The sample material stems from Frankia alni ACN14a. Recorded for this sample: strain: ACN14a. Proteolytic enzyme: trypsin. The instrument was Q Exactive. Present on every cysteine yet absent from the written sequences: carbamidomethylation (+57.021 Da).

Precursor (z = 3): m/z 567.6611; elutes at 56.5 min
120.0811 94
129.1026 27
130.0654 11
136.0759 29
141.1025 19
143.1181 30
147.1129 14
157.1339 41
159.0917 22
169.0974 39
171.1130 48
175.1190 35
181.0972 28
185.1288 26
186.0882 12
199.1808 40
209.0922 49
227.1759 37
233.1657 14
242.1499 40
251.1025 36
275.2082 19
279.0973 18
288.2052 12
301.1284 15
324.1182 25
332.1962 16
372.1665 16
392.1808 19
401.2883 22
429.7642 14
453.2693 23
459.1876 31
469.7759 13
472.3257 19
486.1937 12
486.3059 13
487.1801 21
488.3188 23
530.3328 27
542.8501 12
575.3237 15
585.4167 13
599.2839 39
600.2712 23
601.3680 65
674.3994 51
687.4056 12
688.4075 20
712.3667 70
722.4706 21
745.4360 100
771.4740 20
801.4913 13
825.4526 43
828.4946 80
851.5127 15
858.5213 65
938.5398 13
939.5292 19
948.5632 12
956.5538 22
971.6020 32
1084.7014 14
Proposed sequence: QPDYLLLLAWNVKK (99%)
Modifications: none | Mass error: -2.7 ppm | Matched intensity: 54% | Taxon: Frankia alni | Order not fixed by the main ion series: Q1-L5, N11-V12
Annotation:
  147.1129 y(1)+
  275.2082 y(2)+
  488.3188 y(4)+
  674.3994 y(5)+
  745.4360 y(6)+
  858.5213 y(7)+
  429.7642 y(7)++
  971.6020 y(8)+
  486.3059 y(8)++
  542.8501 y(9)++
  956.5538 b(8)+
  129.1026 y(1)-H2O+
  209.0922 b(2)-NH3+
  324.1182 b(3)-NH3+
  486.1937 b(4)-H2O+
  487.1801 b(4)-NH3+
  599.2839 b(5)-H2O+
  600.2712 b(5)-NH3+
  712.3667 b(6)-H2O+
  825.4526 b(7)-H2O+
  938.5398 b(8)-H2O+
  157.1339 int(LA-CO)
  185.1288 int(LA)
  199.1808 int(LL-CO)
  227.1759 int(LL)
  251.1025 int(DY-CO)
  279.0973 int(DY)
  301.1284 int(WN)
  372.1665 int(AWN)
  392.1808 int(DYL)
  136.0759 imm(Y)
  159.0917 imm(W)